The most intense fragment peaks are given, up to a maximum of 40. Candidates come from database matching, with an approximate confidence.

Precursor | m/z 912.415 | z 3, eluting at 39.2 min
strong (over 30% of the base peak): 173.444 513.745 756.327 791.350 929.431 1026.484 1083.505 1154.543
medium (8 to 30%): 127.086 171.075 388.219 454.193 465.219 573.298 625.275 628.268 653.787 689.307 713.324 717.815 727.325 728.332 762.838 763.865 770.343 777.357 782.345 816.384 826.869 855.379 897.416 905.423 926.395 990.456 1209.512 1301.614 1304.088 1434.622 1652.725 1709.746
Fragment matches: 388.219: y(4) | 573.298: y(6) +GQ | 816.384: y(9) +GAD | 929.431: y(10) +P[+15.9949] | 465.219: y(10)^2+ | 1026.484: y(11) +P | 513.745: y(11)^2+ | 1083.505: y(12) +G | 1154.543: y(13) +A | 1301.614: y(14) +F | 763.865: y(17)^2+ +PAG | 905.423: y(20)^2+ +P[+15.9949]P[+15.9949]G | 990.456: y(22)^2+ +P[+15.9949]G | 1304.088: y(28)^2+ | 756.327: b(8) | 926.395: b(10) +P[+15.9949]G | 1209.512: b(13) +P[+15.9949]P[+15.9949]G | 653.787: b(14)^2+ +P | 689.307: b(15)^2+ +A | 1434.622: b(16) +G | 717.815: b(16)^2+ | 791.350: b(17)^2+ +F | 1652.725: b(18) +A | 826.869: b(18)^2+ | 1709.746: b(19) +G | 855.379: b(19)^2+ | 782.345: b(17)-18^2+ | 728.332: a(8) | 171.075: P[+15.9949]G internal | 454.193: P[+15.9949]GP[+15.9949]P[+15.9949]G internal | 628.268: P[+15.9949]GDRGE internal
Proposed peptide: GAP[+15.9949]GDRGEP[+15.9949]GP[+15.9949]P[+15.9949]GPAGFAGPP[+15.9949]GADGQP[+15.9949]GAK (35%)
Precursor neutral mass: 2734.223 Da

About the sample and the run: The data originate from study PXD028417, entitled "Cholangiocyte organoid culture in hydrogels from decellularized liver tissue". Sample origin: Homo sapiens. Experimental condition: run type: medium control; material: liver extracellular matrix hydrogel without cells; medium: human liver extracellular matrix hydrogel. Enzymatic digestion was performed using trypsin. Instrument: Orbitrap Fusion (fragmentation by HCD).